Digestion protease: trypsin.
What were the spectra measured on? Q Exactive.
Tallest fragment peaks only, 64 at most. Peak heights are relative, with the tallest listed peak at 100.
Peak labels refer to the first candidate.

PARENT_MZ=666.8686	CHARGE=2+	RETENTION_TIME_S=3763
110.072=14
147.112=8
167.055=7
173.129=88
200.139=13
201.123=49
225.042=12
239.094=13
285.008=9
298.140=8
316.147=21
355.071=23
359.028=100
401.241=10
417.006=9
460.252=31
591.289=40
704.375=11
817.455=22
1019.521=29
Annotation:
147.112,y1 +K
460.252,y5
591.289,y6 +M
704.375,y7 +L
817.455,y8 +L
1019.521,y10 +SD
201.123,b2 +SI
401.241,b4 +IS
173.129,a2
298.140,ISD-H2O internal
316.147,ISD internal
Proposed peptide: SIISDLLMGAQGK
Reliability: very high, 99%
Runners-up: n/a
PTMs: none
Theoretical neutral mass: 1331.7119 Da
Precursor mass error: +8.1 ppm
Bonds covered: 8 of 12
Order not shown by the fragments: S1-I2, G9-G12